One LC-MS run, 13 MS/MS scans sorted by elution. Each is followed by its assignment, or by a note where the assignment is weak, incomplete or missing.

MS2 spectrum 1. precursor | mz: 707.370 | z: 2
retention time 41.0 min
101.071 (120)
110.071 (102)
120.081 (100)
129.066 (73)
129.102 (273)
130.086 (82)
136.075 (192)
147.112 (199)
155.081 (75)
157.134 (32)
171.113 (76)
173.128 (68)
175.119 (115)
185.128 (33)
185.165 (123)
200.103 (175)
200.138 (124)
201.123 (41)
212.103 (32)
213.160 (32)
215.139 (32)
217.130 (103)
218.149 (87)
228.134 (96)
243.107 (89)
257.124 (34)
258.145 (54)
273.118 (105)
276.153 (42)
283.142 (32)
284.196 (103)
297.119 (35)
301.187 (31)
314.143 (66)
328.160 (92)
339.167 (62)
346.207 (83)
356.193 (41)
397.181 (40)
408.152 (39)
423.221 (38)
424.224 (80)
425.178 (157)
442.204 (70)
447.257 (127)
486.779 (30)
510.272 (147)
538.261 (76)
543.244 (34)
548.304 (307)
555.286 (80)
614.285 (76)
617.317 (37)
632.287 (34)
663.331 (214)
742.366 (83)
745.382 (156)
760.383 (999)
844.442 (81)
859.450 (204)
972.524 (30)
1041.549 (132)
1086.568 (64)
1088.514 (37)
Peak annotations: y1+ 147.112 | y2+ 218.149 | y4+ 346.207 | y5+ 447.257 | y6+ 548.304 | y7+ 663.331 | y8+ 760.383 | y9+ 859.450 | y10+ 972.524 | y11+ 1086.568 | b2+ 129.066 | b3+ 200.103 | b4+ 328.160 | b5+ 442.204 | b6+ 555.286 | y1-H2O+ 129.102 | y1-NH3+ 130.086 | y2-H2O+ 200.138 | y2-NH3+ 201.123 | y8-H2O+ 742.366 | b5-NH3+ 425.178 | b6-NH3+ 538.261 | a2+ 101.071 | int IV-CO 185.165 | int IV 213.160 | int NI 228.134 | int QN 243.107 | int GAQ 257.124 | int AQN 314.143 | int QNI 356.193 | int PN(deam)TTGA 543.244
Sequences that fit:
* AGAQNIVPN(deam)TTGAAK | 99%
Modifications: deamidation on N9
Matched intensity: 65%

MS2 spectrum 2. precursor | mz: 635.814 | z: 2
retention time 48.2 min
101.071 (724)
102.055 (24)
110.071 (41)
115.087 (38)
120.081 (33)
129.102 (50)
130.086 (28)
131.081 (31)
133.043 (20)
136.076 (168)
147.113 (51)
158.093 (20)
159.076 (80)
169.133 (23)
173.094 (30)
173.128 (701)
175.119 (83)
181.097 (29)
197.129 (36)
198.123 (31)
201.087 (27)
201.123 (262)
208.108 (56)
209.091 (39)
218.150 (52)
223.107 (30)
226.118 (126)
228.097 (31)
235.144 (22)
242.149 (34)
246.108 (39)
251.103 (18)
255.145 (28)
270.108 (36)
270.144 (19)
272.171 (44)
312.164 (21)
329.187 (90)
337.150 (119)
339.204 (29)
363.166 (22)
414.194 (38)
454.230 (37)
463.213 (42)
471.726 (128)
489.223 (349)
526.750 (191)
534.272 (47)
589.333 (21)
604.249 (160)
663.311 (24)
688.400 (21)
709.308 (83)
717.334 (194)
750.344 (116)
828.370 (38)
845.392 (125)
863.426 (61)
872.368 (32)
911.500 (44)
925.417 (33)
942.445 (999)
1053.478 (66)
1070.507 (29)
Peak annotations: y1+ 175.119 | y2+ 272.171 | y4+ 489.223 | y5+ 604.249 | y6+ 717.334 | y7+ 845.392 | y8++ 471.726 | y9+ 1070.507 | b2+ 201.123 | y1-NH3+ 158.093 | y2-NH3+ 255.145 | y3-NH3+ 312.164 | y7-NH3+ 828.370 | y7-H2O++ 414.194 | y8-NH3++ 463.213 | y9-NH3+ 1053.478 | y9-H2O++ 526.750 | b8-NH3+ 925.417 | a2+ 173.128 | int QP-CO 198.123 | int QP 226.118 | int LQ 242.149 | int LQP 339.204 | int PQLD 454.230 | immonium Q 101.071 | immonium C(cam) 133.043
Sequences that fit:
* SLQPQLDC(cam)GPR | 99%
Modifications: carbamidomethylation on C8
Matched intensity: 57%
Cleavage: one end was not made by the enzyme

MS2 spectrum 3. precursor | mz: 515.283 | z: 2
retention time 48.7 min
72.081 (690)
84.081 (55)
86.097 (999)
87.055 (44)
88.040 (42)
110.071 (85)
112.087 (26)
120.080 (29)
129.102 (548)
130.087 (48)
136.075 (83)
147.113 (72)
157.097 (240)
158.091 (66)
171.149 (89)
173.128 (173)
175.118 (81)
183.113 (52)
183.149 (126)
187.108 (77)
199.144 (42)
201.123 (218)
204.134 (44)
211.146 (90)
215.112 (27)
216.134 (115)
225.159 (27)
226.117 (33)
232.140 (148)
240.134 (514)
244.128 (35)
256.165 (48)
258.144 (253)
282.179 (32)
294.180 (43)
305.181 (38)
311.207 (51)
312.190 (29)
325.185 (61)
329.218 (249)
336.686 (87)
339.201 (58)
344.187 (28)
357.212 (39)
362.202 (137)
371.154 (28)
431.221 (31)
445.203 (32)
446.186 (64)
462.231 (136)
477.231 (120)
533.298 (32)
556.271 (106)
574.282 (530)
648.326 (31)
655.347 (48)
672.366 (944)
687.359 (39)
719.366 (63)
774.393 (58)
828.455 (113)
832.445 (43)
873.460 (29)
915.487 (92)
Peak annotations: y1+ 147.113 | y2+ 204.134 | y3+ 305.181 | y4+ 362.202 | y5+ 477.231 | y6+ 574.282 | y7+ 687.359 | y7++ 344.187 | y8+ 774.393 | y9+ 873.460 | b2+ 157.097 | b3+ 256.165 | y1-NH3+ 130.087 | y2-NH3+ 187.108 | y6-H2O+ 556.271 | b4-H2O+ 325.185 | a2+ 129.102 | int VV-CO 171.149 | int SL-CO 173.128 | int SL-H2O 183.113 | int LP-CO 183.149 | int VV 199.144 | int SL 201.123 | int LP 211.146 | int PN(deam)GT 371.154 | immonium V 72.081 | immonium K-NH3 84.081 | immonium L/I 86.097
Sequences that fit:
* GVVSLPN(deam)GTGK | 99%
Modifications: deamidation on N7
Matched intensity: 56%

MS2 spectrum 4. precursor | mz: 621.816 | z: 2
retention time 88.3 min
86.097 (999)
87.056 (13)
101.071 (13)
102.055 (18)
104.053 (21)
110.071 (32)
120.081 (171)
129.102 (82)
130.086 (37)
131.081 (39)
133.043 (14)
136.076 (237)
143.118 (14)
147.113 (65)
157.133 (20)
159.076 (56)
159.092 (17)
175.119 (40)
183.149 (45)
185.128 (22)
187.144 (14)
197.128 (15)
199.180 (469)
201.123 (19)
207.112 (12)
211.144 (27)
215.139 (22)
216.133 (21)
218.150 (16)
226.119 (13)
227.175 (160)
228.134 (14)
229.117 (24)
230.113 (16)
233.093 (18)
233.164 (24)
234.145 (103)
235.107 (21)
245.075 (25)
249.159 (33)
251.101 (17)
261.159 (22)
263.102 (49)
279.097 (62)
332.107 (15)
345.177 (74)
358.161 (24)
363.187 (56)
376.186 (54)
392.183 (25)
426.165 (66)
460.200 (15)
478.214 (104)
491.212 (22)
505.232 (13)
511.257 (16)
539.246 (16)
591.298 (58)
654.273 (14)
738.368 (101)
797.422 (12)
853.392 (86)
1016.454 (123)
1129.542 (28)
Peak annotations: y1+ 147.113 | y2+ 234.145 | y3+ 363.187 | y4+ 478.214 | y5+ 591.298 | y6+ 738.368 | y7+ 853.392 | y8+ 1016.454 | y9+ 1129.542 | b2+ 227.175 | y1-H2O+ 129.102 | y1-NH3+ 130.086 | y2-H2O+ 216.133 | y3-H2O+ 345.177 | y4-H2O+ 460.200 | a2+ 199.180 | int LD-CO 201.123 | int LD 229.117 | int FL-CO 233.164 | int DF-CO 235.107 | int DQ(deam) 245.075 | int YD-CO 251.101 | int FL 261.159 | int DF 263.102 | int YD 279.097 | int DQ(deam)S 332.107 | int LDQ(deam) 358.161 | int DFL 376.186 | int LYD 392.183 | int YDF 426.165 | int DFLD 491.212 | int FLDQ(deam) 505.232 | int LYDF 539.246 | immonium L/I 86.097 | immonium F 120.081 | immonium Y 136.076
Sequences that fit:
* ILYDFLDQ(deam)SK | 99%
Modifications: deamidation on Q8
Matched intensity: 85%

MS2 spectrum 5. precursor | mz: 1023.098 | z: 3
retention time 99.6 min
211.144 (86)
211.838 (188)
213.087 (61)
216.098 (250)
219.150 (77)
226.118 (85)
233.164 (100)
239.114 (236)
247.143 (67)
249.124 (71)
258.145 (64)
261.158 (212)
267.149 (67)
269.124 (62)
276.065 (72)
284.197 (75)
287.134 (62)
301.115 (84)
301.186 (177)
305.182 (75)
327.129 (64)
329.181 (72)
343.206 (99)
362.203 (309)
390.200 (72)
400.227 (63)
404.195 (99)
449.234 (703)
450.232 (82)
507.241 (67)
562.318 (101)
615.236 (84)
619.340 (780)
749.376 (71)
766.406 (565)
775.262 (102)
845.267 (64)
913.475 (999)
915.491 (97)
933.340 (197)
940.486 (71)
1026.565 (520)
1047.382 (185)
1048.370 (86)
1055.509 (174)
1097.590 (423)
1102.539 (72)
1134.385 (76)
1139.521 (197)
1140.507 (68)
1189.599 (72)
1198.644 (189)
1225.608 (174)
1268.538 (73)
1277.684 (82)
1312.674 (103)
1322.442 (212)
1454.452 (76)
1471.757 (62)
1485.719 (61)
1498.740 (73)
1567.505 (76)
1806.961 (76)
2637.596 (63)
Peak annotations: y3+ 305.182 | y4+ 362.203 | y5+ 449.234 | y6+ 562.318 | y7+ 619.340 | y8+ 766.406 | y9+ 913.475 | y10+ 1026.565 | y11+ 1097.590 | y12+ 1198.644 | y13+ 1312.674 | y15+ 1498.740 | b6+ 615.236 | b7+ 775.262 | b9+ 933.340 | b10+ 1047.382 | b12+ 1322.442 | b14+ 1567.505 | y8-NH3+ 749.376 | int NT 216.098 | int IF-CO 233.164 | int GLS 258.145 | int IF 261.158 | int NTA-H2O 269.124 | int C(cam)D 276.065 | int NTA 287.134 | int NGE 301.115
Sequences that fit:
* GMASMHC(cam)SANC(cam)DMNGENTAIFFGLSGTGK selected as M+2 | 98%
Modifications: carbamidomethylation on C7 and carbamidomethylation on C11
Matched intensity: 66%

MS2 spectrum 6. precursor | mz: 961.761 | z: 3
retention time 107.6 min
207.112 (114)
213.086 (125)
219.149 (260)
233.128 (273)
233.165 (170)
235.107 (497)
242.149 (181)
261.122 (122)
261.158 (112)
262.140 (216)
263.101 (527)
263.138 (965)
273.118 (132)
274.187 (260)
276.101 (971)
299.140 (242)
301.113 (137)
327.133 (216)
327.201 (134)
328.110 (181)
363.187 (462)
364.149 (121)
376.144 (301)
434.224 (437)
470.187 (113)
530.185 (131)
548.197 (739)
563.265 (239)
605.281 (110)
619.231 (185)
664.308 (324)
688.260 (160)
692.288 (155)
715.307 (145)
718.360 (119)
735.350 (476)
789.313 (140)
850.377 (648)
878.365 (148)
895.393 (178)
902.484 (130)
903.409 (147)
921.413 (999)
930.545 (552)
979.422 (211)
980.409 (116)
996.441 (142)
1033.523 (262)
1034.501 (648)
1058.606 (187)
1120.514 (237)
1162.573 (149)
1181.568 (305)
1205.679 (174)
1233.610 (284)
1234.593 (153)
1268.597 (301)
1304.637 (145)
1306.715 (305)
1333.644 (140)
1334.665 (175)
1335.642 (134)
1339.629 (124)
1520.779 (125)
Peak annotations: y2+ 262.140 | y3+ 363.187 | y4+ 434.224 | y5+ 563.265 | y6+ 664.308 | y7+ 735.350 | y8+ 850.377 | y9+ 921.413 | y10+ 1034.501 | y11+ 1181.568 | y12+ 1268.597 | y13+ 1339.629 | b2+ 263.101 | b7+ 895.393 | b8+ 996.441 | y9-H2O+ 903.409 | b6-NH3+ 715.307 | b7-NH3+ 878.365 | b8-NH3+ 979.422 | a2+ 235.107 | int PY-CO 233.128 | int FI-CO 233.165 | int IQ 242.149 | int PY 261.122 | int FI 261.158 | int PYDGD 548.197 | int PYDGDA 619.231
Sequences that fit:
* DFIQNNYTPYDGDASFLADATEATDK selected as M+1 | 99%
Modifications: none
Matched intensity: 52%

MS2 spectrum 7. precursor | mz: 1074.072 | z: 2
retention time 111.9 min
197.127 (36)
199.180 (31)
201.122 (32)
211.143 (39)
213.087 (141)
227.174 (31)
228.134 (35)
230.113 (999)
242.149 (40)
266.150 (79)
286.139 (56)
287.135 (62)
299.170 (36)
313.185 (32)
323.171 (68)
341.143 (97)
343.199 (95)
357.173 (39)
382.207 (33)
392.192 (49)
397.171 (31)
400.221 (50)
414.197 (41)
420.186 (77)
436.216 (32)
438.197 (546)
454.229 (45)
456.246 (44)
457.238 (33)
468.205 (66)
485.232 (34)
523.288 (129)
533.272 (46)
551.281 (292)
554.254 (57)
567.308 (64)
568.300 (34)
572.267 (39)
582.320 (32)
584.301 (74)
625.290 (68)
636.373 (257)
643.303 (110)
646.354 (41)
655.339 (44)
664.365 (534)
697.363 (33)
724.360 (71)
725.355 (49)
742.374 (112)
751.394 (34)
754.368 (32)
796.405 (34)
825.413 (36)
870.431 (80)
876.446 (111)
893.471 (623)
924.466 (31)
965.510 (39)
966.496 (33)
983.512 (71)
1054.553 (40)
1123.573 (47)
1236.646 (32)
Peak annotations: y2+ 230.113 | y3+ 343.199 | y9+ 893.471 | b3+ 287.135 | b4+ 400.221 | b5+ 457.238 | b6+ 572.267 | b7+ 643.303 | b8+ 742.374 | b9+ 870.431 | b10+ 983.512 | b11+ 1054.553 | y2-NH3+ 213.087 | y9-NH3+ 876.446 | b4-H2O+ 382.207 | b6-H2O+ 554.254 | b7-H2O+ 625.290 | b8-H2O+ 724.360 | b10-H2O+ 965.510 | b10-NH3+ 966.496 | b12-H2O+ 1123.573 | b13-H2O+ 1236.646 | int IL-CO 199.180 | int SL 201.122 | int LP 211.143 | int IL 227.174 | int VQ 228.134 | int QL 242.149 | int PPA 266.150 | int LGD 286.139 | int QLG 299.170 | int AQL 313.185 | int PPAG 323.171 | int PAGD 341.143 | int QLGD 414.197 | int PPAGD 438.197 | int PAGDI 454.229 | int PPAGDI 551.281
Sequences that fit:
* SAQLGDAVQLASLPPAGDILPN | 99%
Modifications: none
Matched intensity: 70%
Cleavage: one end was not made by the enzyme

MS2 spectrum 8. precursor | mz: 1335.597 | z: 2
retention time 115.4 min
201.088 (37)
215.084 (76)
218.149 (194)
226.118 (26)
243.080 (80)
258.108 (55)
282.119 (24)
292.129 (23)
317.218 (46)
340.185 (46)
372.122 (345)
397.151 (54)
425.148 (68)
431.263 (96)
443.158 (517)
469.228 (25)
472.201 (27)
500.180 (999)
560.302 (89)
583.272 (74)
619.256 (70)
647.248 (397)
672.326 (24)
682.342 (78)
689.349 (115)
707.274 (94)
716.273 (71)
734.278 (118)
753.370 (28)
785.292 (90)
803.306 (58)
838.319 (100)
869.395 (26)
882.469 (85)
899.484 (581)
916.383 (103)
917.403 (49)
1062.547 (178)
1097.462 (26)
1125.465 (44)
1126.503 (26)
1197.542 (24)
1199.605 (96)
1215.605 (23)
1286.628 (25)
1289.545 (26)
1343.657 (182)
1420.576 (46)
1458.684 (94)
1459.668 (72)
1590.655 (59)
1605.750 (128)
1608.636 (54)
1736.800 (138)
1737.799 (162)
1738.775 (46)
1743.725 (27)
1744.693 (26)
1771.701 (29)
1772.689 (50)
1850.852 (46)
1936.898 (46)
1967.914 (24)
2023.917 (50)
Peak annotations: y2+ 218.149 | y3+ 317.218 | y4+ 431.263 | y5+ 560.302 | y6+ 689.349 | y8+ 899.484 | y9+ 1062.547 | y10+ 1199.605 | y11+ 1286.628 | y12+ 1343.657 | y12++ 672.326 | y13+ 1458.684 | y14+ 1605.750 | y15+ 1736.800 | y17+ 1936.898 | y18+ 2023.917 | b2+ 243.080 | b3+ 372.122 | b4+ 443.158 | b5+ 500.180 | b6+ 647.248 | b7+ 734.278 | b15+ 1608.636 | b16+ 1771.701 | b4-H2O+ 425.148 | b7-H2O+ 716.273 | b8-H2O+ 803.306 | b9-H2O+ 916.383 | a2+ 215.084 | a6+ 619.256 | int EA 201.088 | int EAG 258.108 | int GSH 282.119 | int GFS 292.129 | int PIE 340.185 | int PIEE 469.228 | int EENV 472.201 | int PIEEN 583.272 | int PIEENV 682.342 | y15+ iso1 1737.799 | b16+ iso1 1772.689
Sequences that fit:
* C(pyrocam)VEAGFSSIMFDGSHYPIEENVAK | 75%

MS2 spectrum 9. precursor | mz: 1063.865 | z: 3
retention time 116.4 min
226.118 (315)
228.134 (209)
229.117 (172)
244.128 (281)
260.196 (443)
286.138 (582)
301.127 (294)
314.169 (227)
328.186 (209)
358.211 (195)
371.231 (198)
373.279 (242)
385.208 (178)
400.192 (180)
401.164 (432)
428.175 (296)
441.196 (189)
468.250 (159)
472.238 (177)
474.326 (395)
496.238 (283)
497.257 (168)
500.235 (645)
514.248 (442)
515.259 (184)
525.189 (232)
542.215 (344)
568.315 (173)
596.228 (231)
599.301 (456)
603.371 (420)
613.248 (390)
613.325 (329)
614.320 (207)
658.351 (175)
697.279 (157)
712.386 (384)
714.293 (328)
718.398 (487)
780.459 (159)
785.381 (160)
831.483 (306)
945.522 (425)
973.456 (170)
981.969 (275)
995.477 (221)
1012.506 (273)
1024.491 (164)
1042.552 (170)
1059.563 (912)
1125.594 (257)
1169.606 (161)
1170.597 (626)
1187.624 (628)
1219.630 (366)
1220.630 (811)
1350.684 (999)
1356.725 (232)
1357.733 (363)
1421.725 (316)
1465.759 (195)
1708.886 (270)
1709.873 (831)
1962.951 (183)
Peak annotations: y2+ 260.196 | y3+ 373.279 | y4+ 474.326 | y5+ 603.371 | y6+ 718.398 | y7+ 831.483 | y8+ 945.522 | y9+ 1059.563 | y10+ 1187.624 | y11+ 1350.684 | y12+ 1421.725 | y17+ 1962.951 | y17++ 981.969 | b3+ 286.138 | b5+ 514.248 | b6+ 613.325 | b7+ 712.386 | b9+ 1012.506 | b10+ 1125.594 | y9-NH3+ 1042.552 | y10-H2O+ 1169.606 | y10-NH3+ 1170.597 | y17-NH3++ 973.456 | b5-H2O+ 496.238 | b9-NH3+ 995.477 | int NI 228.134 | int DI 229.117 | int WN 301.127 | int DVV 314.169 | int IDV 328.186 | int GDID 401.164 | int PSEN 428.175 | int WNIT 515.259 | int PSENN 542.215
Sequences that fit:
* IGDIDVVWNITPSENNAYQNNLDETLLK selected as M+1 | 99%
Modifications: none
Matched intensity: 59%

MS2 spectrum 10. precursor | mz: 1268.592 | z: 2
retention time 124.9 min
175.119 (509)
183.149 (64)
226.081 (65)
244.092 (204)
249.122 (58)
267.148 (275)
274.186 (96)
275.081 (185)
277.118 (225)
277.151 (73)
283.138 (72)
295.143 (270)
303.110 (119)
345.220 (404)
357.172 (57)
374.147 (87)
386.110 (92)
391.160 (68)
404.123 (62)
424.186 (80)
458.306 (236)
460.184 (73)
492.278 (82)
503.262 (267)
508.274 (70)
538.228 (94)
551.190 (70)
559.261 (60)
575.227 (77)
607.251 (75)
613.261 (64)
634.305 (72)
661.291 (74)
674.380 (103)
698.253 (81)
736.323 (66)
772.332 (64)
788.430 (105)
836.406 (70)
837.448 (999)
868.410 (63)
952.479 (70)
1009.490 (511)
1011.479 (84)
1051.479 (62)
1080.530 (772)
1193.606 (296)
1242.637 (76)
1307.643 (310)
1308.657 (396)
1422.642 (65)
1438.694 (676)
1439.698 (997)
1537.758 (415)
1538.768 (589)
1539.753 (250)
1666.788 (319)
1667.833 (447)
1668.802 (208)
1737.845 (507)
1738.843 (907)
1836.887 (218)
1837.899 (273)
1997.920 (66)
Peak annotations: y1+ 175.119 | y2+ 274.186 | y3+ 345.220 | y4+ 458.306 | y6+ 674.380 | y7+ 837.448 | y8+ 952.479 | y9+ 1009.490 | y10+ 1080.530 | y11+ 1193.606 | y12+ 1307.643 | y13+ 1438.694 | y14+ 1537.758 | y15+ 1666.788 | y16+ 1737.845 | y17+ 1836.887 | b2+ 295.143 | b3+ 424.186 | b4+ 538.228 | b5+ 698.253 | a2+ 267.148 | int EN-H2O 226.081 | int EN 244.092 | int FE-CO 249.122 | int NC(cam) 275.081 | int FE 277.118 | int NC(cam)V 374.147 | int ENC(cam)-H2O 386.110 | int FEN 391.160 | int ENC(cam) 404.123 | int C(cam)VAE 460.184 | int FENC(cam) 551.190 | y12+ iso1 1308.657 | y13+ iso1 1439.698 | y14+ iso1 1538.768 | y16+ iso1 1738.843 | y17+ iso1 1837.899
Sequences that fit:
* FFENC(cam)VAEVMNLAGDYSELAVR selected as M+2 | 99%
Modifications: carbamidomethylation on C5
Matched intensity: 80%

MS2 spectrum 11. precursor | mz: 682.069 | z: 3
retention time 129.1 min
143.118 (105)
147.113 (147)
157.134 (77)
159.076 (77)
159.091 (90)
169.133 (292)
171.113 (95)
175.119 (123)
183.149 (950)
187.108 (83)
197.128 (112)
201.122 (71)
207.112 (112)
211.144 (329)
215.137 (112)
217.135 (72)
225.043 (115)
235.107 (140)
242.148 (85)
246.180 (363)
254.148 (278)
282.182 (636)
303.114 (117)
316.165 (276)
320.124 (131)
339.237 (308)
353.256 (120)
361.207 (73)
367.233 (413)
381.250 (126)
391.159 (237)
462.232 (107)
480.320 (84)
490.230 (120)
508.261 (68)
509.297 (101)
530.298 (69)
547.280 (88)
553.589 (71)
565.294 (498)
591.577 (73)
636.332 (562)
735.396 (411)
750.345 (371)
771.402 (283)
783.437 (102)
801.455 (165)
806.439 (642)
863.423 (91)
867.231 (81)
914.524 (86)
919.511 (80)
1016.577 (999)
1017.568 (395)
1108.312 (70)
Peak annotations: y1+ 147.113 | y2+ 246.180 | y3+ 361.207 | y5+ 565.294 | y6+ 636.332 | y7+ 735.396 | y8+ 806.439 | y9+ 919.511 | y10+ 1016.577 | b2+ 235.107 | b8+ 801.455 | b9+ 914.524 | y5-H2O+ 547.280 | b3-H2O+ 316.165 | b5-H2O+ 530.298 | b8-H2O+ 783.437 | a2+ 207.112 | int GL-CO 143.118 | int PV-CO 169.133 | int GL 171.113 | int LP-CO 183.149 | int SV 187.108 | int PV 197.128 | int LP 211.144 | int LT 215.137 | int AVA 242.148 | int PVG 254.148 | int PIA 282.182 | int GFD 320.124 | int PVGL 367.233 | int GLLP 381.250 | int AGFD 391.159 | int PVGLL 480.320
Sequences that fit:
* FSVLTPVGLLPIAVAGFDVK selected as M+1 | 99%
Modifications: none
Matched intensity: 75%

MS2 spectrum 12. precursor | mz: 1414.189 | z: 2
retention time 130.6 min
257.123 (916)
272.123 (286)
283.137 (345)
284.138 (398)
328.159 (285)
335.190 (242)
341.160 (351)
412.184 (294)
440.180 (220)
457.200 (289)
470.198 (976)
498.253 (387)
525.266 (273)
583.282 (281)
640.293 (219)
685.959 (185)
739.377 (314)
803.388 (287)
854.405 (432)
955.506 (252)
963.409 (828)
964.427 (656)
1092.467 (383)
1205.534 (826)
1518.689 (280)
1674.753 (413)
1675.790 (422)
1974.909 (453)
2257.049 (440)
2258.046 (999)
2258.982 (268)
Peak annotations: y3+ 335.190 | y4+ 498.253 | y7+ 803.388 | y8+ 963.409 | y9+ 1092.467 | y10+ 1205.534 | y13+ 1518.689 | y20+ 2257.049 | b3+ 257.123 | b4+ 328.159 | b5+ 457.200 | b5-NH3+ 440.180 | int AAE 272.123 | int PW 284.138 | int PWG 341.160 | int FYT 412.184 | int PWGE 470.198 | int PWGEI 583.282 | y20+ iso1 2258.046
Sequences that fit:
* ANAAELPWGEIGVDVVLEC(cam)TGFYTSK selected as M+1 | 90%
Modifications: carbamidomethylation on C19
Matched intensity: 68%

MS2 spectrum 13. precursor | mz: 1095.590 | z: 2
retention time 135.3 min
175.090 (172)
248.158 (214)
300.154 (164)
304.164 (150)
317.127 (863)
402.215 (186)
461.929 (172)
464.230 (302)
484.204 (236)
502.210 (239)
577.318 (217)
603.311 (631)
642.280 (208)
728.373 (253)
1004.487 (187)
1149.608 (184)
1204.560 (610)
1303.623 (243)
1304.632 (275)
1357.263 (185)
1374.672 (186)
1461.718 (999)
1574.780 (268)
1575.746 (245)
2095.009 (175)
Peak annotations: y2+ 248.158 | y4+ 464.230 | y5+ 577.318 | y10+ 1149.608 | b3+ 317.127 | b7+ 728.373 | a2+ 175.090
Sequences that fit:
* MANIAQVVNVLQSMILTDTK selected as M+1 | 90%
Modifications: none
Matched intensity: 29%

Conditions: Experimental condition: organism: human gut metagenome; material: feces. The proteins had been digested by trypsin. Instrument = Q Exactive HF.